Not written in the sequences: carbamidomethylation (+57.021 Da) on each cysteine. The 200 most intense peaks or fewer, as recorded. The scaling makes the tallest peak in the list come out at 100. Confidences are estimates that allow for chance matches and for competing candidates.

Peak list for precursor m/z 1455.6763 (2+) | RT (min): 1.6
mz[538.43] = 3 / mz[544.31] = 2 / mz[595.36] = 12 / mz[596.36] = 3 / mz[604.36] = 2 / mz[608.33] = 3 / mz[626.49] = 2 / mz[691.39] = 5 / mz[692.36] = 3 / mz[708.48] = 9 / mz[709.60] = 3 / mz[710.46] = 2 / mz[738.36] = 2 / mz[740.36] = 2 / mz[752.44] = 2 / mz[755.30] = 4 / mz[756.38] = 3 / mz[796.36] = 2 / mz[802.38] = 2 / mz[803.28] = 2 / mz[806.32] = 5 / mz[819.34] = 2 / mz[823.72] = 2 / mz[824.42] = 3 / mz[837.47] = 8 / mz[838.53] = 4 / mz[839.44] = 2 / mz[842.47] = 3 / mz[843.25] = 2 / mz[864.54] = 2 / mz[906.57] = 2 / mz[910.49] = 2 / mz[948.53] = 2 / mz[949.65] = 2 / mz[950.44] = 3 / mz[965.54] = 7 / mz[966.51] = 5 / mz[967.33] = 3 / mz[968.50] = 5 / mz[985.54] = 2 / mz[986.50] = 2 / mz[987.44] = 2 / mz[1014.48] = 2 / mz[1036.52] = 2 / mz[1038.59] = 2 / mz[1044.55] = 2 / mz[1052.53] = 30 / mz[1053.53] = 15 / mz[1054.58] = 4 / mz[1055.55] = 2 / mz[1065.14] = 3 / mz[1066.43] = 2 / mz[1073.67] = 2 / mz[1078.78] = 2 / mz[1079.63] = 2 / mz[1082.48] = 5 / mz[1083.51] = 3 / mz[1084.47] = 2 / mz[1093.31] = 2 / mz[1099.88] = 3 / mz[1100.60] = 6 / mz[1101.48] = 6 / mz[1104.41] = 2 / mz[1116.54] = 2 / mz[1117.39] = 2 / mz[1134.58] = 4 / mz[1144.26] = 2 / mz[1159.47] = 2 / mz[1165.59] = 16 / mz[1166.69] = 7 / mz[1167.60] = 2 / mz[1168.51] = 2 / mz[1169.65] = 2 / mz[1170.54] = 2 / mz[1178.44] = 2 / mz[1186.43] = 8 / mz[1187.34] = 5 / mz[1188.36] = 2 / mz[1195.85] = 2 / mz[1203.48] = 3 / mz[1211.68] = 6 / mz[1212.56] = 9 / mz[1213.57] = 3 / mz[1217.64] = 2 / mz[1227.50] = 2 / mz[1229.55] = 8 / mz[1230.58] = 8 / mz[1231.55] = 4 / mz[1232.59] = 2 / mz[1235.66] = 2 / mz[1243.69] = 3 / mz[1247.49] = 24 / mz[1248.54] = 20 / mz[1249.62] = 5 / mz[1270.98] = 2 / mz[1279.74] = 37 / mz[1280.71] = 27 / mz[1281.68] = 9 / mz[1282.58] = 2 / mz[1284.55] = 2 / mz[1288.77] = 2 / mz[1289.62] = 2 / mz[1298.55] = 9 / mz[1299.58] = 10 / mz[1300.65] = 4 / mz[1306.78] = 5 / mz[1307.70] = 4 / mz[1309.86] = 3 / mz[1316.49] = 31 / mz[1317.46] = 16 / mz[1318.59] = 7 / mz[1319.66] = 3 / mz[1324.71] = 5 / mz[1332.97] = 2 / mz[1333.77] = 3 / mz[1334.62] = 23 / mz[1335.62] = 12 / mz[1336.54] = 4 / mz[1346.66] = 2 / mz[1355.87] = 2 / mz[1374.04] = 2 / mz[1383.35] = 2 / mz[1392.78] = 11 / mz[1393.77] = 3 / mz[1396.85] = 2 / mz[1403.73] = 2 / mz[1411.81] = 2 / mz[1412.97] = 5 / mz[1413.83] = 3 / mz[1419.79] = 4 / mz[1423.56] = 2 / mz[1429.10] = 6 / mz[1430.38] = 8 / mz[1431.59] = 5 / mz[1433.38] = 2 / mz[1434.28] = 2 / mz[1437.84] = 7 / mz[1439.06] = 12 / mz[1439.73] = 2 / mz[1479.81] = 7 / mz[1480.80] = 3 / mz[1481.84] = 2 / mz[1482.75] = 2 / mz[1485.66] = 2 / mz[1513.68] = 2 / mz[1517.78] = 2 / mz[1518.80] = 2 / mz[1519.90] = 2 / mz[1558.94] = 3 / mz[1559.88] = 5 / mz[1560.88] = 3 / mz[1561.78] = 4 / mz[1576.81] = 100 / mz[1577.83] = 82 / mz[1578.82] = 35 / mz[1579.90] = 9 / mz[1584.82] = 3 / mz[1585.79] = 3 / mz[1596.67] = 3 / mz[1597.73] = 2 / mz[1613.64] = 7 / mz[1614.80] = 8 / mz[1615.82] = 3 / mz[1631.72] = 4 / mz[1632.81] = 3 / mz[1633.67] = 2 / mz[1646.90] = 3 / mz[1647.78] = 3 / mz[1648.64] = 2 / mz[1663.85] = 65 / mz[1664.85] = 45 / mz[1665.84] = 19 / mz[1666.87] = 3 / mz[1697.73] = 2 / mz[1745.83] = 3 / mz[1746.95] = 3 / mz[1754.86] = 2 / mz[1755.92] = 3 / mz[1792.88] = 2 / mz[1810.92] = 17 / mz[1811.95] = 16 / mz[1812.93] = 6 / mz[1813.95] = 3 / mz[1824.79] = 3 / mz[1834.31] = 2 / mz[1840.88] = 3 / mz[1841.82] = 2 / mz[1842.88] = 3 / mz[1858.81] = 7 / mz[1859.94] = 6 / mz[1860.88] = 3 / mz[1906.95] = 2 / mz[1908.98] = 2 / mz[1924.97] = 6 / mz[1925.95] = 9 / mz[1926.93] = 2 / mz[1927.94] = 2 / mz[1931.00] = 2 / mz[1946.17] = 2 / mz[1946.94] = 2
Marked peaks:
y4 538.43
y5 +G 595.36
y6 +L 708.48
y7 +E 837.47
y8 +Q 965.54
y9 +S 1052.53
y10 +L 1165.59
y11 +N 1279.74
y12 +L 1392.78
y13 +S 1479.81
y14 +P 1576.81
y15 +S 1663.85
y16 +F 1810.92
y17 +N 1924.97
y22 2+ 1186.43
b6 755.30
b7 +S 842.47
b10 +GSN 1100.60
b11 +F 1247.49
b12 +S 1334.62
b15 +PSL 1631.72
b16 +N 1745.83
b17 +L 1858.81
y6-NH3 691.39
y16-H2O 1792.88
y17-H2O 1906.95
b5-H2O 608.33
b7-H2O 824.42
b9-H2O 968.50
b10-H2O 1082.48
b11-H2O 1229.55
b12-H2O 1316.49
b15-H2O 1613.64
b15-NH3 1614.80
b17-H2O 1840.88
b18-H2O 1927.94
y5 13C 596.36
y6 13C 709.60
y7 13C 838.53
y8 13C 966.51
y9 13C 1053.53
y10 13C 1166.69
b11 13C 1248.54
y11 13C 1280.71
b12 13C 1335.62
y12 13C 1393.77
y13 13C 1480.80
y14 13C 1577.83
b15-NH3 13C 1615.82
b15 13C 1632.81
y15 13C 1664.85
b16 13C 1746.95
y16 13C 1811.95
b17 13C 1859.94
y17 13C 1925.95
Peptide: FDYLSESGSNFSPSLNLSQELGEYVK, probability 99%
Formula: C130H192N30O46
Calculated mass: 2909.3607 Da
Precursor error: -7.8 ppm
Share of listed intensity explained: 60%
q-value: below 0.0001
Measured neutral mass: 2909.338 Da
Residues whose order the peaks leave open: F1-L4, S5-E6, G8-S9, E23-K26

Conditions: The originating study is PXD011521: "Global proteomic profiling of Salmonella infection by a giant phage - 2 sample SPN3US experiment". The study profiles the proteome of Salmonella enterica serovar Typhimurium cells infected with the giant phage SPN3US. It compares them with an uninfected culture at 20 minutes post infection. Each sample's gel lane was cut into six slices that were analysed separately. Proteins were proteolysed with trypsin. The instrument used was LTQ Orbitrap Velos. The fragment scans are low resolution (about ±0.5 m/z).